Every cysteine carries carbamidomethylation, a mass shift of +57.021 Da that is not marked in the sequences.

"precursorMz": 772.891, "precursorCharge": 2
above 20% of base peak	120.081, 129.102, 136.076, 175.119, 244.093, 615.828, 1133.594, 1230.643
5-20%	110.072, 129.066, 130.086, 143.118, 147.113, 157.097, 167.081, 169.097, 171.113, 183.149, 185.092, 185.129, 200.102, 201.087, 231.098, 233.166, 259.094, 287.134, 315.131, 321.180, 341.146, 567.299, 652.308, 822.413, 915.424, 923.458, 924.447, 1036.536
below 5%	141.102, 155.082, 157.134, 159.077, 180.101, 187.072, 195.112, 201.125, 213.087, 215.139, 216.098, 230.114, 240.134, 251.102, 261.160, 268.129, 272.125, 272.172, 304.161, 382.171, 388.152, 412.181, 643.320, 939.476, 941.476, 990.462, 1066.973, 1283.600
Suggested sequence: AGDAPPLTGLAYNER
Estimated confidence: 0.99
Matched intensity: 63%; Bond coverage: 10 of 14; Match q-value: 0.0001; Source protein: Uncharacterized protein (PANT1444_LOCUS5322, A0A7S0E8E1); Protein positions: 304-318; Measured neutral mass: 1543.767 Da
Peak assignments:
175.119: y1
304.161: y2
652.308: y5
822.413: y7
923.458: y8
1036.536: y9
1133.594: y10
567.299: y10^2+
1230.643: y11
615.828: y11^2+
129.066: b2
244.093: b3
315.131: b4
412.181: b5
287.134: y2-NH3
216.098: a3
141.102: AP-CO internal
143.118: GL-CO internal
157.134: LA-CO internal
159.077: TG internal
169.097: AP internal
171.113: GL internal
185.129: LA internal
187.072: DA internal
195.112: PP internal
215.139: LT internal
341.146: GDAP internal
136.076: Y immonium

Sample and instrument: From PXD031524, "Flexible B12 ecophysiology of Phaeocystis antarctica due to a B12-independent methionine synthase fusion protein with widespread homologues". The sample is from Phaeocystis antarctica. Protease for the digest: trypsin. Acquired on Q Exactive.